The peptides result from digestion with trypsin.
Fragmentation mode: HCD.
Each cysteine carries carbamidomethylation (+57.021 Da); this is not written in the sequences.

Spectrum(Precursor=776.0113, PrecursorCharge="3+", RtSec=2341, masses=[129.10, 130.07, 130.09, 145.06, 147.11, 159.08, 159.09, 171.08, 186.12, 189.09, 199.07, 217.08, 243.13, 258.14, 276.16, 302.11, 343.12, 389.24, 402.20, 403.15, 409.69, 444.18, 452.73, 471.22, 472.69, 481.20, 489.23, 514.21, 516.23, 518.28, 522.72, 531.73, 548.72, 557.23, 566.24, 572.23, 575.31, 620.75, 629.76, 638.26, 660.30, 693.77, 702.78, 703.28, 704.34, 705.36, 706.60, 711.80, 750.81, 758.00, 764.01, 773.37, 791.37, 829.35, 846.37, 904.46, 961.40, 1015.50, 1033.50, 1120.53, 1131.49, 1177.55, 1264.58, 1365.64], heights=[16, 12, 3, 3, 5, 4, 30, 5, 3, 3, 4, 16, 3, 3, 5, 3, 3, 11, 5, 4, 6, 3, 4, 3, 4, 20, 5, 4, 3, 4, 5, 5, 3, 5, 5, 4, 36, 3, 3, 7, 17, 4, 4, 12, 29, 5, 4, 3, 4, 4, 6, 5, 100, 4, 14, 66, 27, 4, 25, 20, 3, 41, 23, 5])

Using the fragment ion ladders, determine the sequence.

Precursor m/z 776.0113, charge 3+, neutral mass 2325.012 Da.

y series from the C-terminal end, starting value H2O + H+ (19.018):
y1 147.11: +128.09 = K
y2 276.16: +129.05 = E
y3 389.24: +113.08 = L/I
y4 518.28: +129.04 = E
y5 575.31: +57.03 = G
y6 704.34: +129.03 = E
y7 791.37: +87.03 = S
y8 904.46: +113.09 = L/I
y9 1033.50: +129.04 = E
y10 1120.53: +87.03 = S
y11 1177.55: +57.02 = G
y12 1264.58: +87.03 = S
y13 1365.64: +101.06 = T
Last y -> MH+ (whole peptide): 960.38 = a gap that this step does not resolve

The b-ion series, read from the N-terminus, with a start of 1.007 (one proton):
b2 159.08: +158.07 = perhaps A + S, or G + T (order unknown)
b4 402.20: +243.12 = perhaps D + K, or G + W, or R + S (order unknown)
b5 489.23: +87.03 = S
b7 660.30: +171.07 = perhaps G + N (order unknown)
b8 846.37: +186.07 = W
b9 961.40: +115.03 = D

Together the steps give [gap 158.07][gap 243.12]S[gap 171.07]WDTSGSELSEGELEK, with each open stretch written as its mass. L stands for leucine or isoleucine, which have the same mass.

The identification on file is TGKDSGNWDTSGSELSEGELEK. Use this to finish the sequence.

The gap of 158.07 is TG, calculated 158.069.
The gap of 243.12 is KD, calculated 243.122.
The gap of 171.07 is GN, calculated 171.064.
Its calculated mass is 2325.024 Da, and the precursor gives 2325.012.

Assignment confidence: 99%
Explained peaks: y1-18 = 129.10 | y1-17 = 130.09 | internal SG = 145.06 | y1 = 147.11 | b2 = 159.08 | imm W = 159.09 | internal TS-18 = 171.08 | internal GK = 186.12 | internal TS = 189.09 | internal DT-18 = 199.07 | internal DT = 217.08 | internal EL = 243.13 | y2-18 = 258.14 | y2 = 276.16 | internal WD = 302.11 | y3 = 389.24 | b4 = 402.20 | internal SEGE = 403.15 | y8(2+) = 452.73 | b5-18 = 471.22 | b9-17(2+) = 472.69 | b9(2+) = 481.20 | b5 = 489.23 | y4 = 518.28 | b10-18(2+) = 522.72 | b10(2+) = 531.73 | b11-18(2+) = 566.24 | y5 = 575.31 | b13-18(2+) = 638.26 | b7 = 660.30 | b14-18(2+) = 702.78 | b14-17(2+) = 703.28 | y6 = 704.34 | b14(2+) = 711.80 | y7-18 = 773.37 | y7 = 791.37 | b8-17 = 829.35 | b8 = 846.37 | y8 = 904.46 | b9 = 961.40 | y9-18 = 1015.50 | y9 = 1033.50 | y10 = 1120.53 | y11 = 1177.55 | y12 = 1264.58 | y13 = 1365.64